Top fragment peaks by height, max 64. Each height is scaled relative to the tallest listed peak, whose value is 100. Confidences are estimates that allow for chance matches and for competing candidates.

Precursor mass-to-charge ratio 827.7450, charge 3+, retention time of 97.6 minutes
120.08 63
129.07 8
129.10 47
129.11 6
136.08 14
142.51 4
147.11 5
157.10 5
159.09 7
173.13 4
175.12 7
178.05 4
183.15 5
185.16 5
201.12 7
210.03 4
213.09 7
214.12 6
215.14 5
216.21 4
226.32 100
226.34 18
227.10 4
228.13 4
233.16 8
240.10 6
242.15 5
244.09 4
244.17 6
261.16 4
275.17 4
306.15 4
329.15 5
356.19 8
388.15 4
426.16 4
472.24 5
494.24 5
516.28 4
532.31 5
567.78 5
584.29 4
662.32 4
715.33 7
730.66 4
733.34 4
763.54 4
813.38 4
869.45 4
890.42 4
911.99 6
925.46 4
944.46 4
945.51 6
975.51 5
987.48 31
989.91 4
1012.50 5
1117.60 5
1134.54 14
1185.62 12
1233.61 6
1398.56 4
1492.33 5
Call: GVGMGMTVPISFAVFPNEDGSLQK (90%)
Modified residues: none; Mass error: +2.1 ppm; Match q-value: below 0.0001; Source protein: Heme-binding protein 1 (Hebp1, A0A9K3Y6Z3); Taxon: Rattus norvegicus; Precursor neutral mass: 2480.213 Da; Order taken from the database: G1-V2, M4-V8, P9-A13, N17-D19, G20-L22
Identified fragments:
- 147.11: y1
- 275.17: y2
- 532.31: y5
- 890.42: y8
- 987.48: y9
- 494.24: y9^2
- 1134.54: y10
- 567.78: y10^2
- 1233.61: y11
- 157.10: b2
- 214.12: b3
- 733.34: b8
- 715.33: b8-H2O
- 925.46: b10-H2O
- 1012.50: b11-H2O
- 129.10: a2
- 306.15: internal SFA
- 516.28: internal PISFA
- 120.08: Imm-F

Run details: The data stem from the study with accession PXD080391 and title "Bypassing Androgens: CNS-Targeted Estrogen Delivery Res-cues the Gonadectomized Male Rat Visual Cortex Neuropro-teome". Biological source: Rattus norvegicus. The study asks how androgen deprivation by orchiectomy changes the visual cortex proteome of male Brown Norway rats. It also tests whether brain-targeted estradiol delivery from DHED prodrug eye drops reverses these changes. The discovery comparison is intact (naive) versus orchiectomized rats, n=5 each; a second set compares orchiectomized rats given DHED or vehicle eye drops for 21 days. Sample conditions: strain: Brown Norway; material: visual cortex; treatment: orchiectomy. Proteins were proteolysed with trypsin. Recorded on Orbitrap Exploris 480.